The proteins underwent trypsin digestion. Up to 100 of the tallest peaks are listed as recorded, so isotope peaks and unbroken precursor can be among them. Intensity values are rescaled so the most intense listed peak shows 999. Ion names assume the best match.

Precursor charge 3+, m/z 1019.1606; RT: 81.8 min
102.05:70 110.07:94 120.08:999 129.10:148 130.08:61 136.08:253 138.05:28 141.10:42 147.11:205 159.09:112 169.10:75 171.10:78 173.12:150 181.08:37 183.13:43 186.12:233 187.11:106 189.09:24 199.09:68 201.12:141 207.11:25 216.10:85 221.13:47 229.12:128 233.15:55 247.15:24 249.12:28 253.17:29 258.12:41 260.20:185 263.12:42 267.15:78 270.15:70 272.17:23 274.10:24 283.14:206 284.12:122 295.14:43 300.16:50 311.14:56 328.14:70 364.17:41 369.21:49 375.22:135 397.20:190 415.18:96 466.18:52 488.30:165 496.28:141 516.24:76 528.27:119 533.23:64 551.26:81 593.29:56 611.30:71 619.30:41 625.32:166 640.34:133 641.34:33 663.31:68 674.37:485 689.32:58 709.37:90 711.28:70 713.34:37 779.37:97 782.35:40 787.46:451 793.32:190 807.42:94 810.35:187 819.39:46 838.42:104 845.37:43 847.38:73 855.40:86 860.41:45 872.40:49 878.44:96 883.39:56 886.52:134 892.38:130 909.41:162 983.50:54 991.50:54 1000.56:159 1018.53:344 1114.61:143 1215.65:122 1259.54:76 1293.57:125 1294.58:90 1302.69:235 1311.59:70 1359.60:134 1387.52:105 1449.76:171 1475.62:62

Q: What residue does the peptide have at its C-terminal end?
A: Lysine (K).

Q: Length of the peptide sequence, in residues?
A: It has 27 residues.

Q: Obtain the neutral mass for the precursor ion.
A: The m/z less the proton mass (1.00728), all multiplied by 3, is 3054.460 Da.

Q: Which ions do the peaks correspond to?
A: 147.11 is y(1) +K; 260.20 is y(2) +I; 375.22 is y(3) +D; 488.30 is y(4) +I; 674.37 is y(6) +GE; 787.46 is y(7) +I; 886.52 is y(8) +V; 1000.56 is y(9) +N; 1114.61 is y(10) +N; 1215.65 is y(11) +T; 1302.69 is y(12) +S; 1449.76 is y(13) +F; 311.14 is b(2) +YF; 810.35 is b(7); 909.41 is b(8) +V; 793.32 is b(7)-NH3; 892.38 is b(8)-NH3; 169.10 is internal VS-H2O; 187.11 is internal VS; 189.09 is internal ST; 201.12 is internal ID-CO; 216.10 is internal TN; 221.13 is internal TF-CO; 229.12 is internal ID; 249.12 is internal TF; 267.15 is internal FF-CO; 295.14 is internal FF; 300.16 is internal IGE; 415.18 is internal GEID; 102.05 is immonium E; 120.08 is immonium F; 136.08 is immonium Y

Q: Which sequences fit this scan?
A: {"YFDNGNVVSTNTFFFSTNNVIGEIDIK": 0.99}

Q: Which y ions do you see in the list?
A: y1, y2, y3, y4, y6, y7, y8, y9, y10, y11, y12 and y13.

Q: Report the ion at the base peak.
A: It is immonium F at m/z 120.08: the immonium ion of phenylalanine.

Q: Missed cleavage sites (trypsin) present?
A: Missed cleavages: none.

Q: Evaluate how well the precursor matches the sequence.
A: Calculated m/z: 1019.1610; error: -0.4 ppm.